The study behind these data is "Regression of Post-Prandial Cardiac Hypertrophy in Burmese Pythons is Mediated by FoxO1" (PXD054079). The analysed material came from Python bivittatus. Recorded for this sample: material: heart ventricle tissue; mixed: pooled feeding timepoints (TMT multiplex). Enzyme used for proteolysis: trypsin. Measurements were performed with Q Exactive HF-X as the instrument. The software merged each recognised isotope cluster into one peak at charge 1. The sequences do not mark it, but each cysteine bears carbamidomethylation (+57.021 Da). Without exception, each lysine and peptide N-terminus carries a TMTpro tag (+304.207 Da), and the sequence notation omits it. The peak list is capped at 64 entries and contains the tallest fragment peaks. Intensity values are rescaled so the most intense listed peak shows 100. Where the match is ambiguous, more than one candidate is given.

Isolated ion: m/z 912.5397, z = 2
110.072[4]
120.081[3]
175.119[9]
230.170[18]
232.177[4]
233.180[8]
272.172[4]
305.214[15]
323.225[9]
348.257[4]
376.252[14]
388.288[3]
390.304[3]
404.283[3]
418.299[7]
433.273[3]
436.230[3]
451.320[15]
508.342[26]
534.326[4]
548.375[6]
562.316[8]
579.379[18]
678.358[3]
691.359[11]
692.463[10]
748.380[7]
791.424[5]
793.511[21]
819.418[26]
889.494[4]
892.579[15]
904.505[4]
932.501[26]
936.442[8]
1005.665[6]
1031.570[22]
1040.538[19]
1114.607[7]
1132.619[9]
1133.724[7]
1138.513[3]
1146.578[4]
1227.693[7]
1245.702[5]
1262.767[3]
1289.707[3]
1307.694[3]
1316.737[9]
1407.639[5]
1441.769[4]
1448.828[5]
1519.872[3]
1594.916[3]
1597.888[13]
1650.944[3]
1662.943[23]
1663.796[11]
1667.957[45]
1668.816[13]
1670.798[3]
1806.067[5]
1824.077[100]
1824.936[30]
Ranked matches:
1. AGEEGAIVTLAGK, 99%
Modified residues: only the fixed ones
Molecular formula: C68[13C]14H140N16[15N]4O25
Monoisotopic mass: 1823.0650 Da
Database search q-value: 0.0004
Protein match: Mitochondrial import receptor subunit TOM40B isoform X1 (TOMM40L, A0A9F5MRJ3)
Ion assignments: 451.320 = y1, 508.342 = y2, 579.379 = y3, 692.463 = y4, 793.511 = y5, 892.579 = y6, 1005.665 = y7, 1133.724 = y9, 1262.767 = y10, 1448.828 = y12, 376.252 = b1, 433.273 = b2, 562.316 = b3, 691.359 = b4, 748.380 = b5, 819.418 = b6, 932.501 = b7, 1031.570 = b8, 1132.619 = b9, 1245.702 = b10, 1316.737 = b11, 1114.607 = b9-H2O, 1227.693 = b10-H2O, 348.257 = a1, 534.326 = a3, 791.424 = a6, 904.505 = a7, 1824.077 = prec, 305.214 = whole tag